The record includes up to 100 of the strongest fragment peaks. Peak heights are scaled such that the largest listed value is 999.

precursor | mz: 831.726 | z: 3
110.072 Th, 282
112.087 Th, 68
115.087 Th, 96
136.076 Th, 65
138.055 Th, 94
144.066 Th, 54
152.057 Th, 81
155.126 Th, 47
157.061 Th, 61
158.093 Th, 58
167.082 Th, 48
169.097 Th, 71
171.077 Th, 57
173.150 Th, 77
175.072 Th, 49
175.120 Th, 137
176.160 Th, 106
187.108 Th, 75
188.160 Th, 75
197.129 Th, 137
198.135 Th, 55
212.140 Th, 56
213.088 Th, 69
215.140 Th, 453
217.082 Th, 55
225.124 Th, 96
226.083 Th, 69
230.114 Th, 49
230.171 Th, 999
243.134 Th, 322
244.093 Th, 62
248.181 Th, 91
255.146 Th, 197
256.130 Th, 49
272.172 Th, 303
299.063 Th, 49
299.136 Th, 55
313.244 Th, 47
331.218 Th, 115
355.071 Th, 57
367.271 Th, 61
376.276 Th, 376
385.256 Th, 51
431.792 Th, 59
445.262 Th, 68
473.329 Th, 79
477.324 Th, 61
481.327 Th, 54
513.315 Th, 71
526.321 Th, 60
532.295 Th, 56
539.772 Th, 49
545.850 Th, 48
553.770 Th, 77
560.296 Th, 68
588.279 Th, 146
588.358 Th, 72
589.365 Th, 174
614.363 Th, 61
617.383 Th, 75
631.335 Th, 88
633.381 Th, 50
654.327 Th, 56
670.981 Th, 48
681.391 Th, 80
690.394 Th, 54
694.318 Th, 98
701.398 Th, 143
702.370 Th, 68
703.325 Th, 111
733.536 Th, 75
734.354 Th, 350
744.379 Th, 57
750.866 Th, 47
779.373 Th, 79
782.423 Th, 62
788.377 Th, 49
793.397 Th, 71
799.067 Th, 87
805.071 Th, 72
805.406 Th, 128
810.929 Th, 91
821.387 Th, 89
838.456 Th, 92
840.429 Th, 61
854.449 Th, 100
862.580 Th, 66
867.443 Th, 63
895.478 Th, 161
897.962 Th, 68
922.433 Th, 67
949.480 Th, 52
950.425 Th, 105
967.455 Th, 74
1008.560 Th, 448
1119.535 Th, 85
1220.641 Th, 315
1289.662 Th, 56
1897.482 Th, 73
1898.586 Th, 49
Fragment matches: {"175.120": "y1 +R", "272.172": "y2 +P", "385.256": "y3 +I", "513.315": "y4 +Q", "614.363": "y5 +T", "701.398": "y6 +S", "838.456": "y7 +H", "895.478": "y8 +G", "1008.560": "y9 +L", "1220.641": "y11 +PD", "694.318": "y12++ +S[Phospho]", "331.218": "b1 +[TMT6plex]-T", "445.262": "b2 +N", "532.295": "b3 +S", "734.354": "b5 +SD", "821.387": "b6 +S", "950.425": "b7 +E", "553.770": "b8++ +R", "158.093": "y1-NH3", "255.146": "y2-NH3", "1289.662": "y12-H3PO4", "588.279": "b9-H3PO4++", "750.866": "b12-H3PO4++", "779.373": "b13-H3PO4++", "793.397": "a6", "922.433": "a7", "799.067": "precursor-H3PO4+++", "110.072": "H immonium", "112.087": "R-NH3 immonium", "230.171": "intact tag"}
Best hit: [TMT6plex]-TNSSDSERS[Phospho]PDLGHSTQIPR (confident, 98%)
Mods: a TMT 6/10/11-plex tag on the N-terminus and phosphorylation on S9; Theoretical neutral mass: 2492.1496 Da; Explained intensity: 46%

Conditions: The sample material stems from Mus musculus. Conditions of this sample: strain: C57BL/6J; material: pancreatic islets.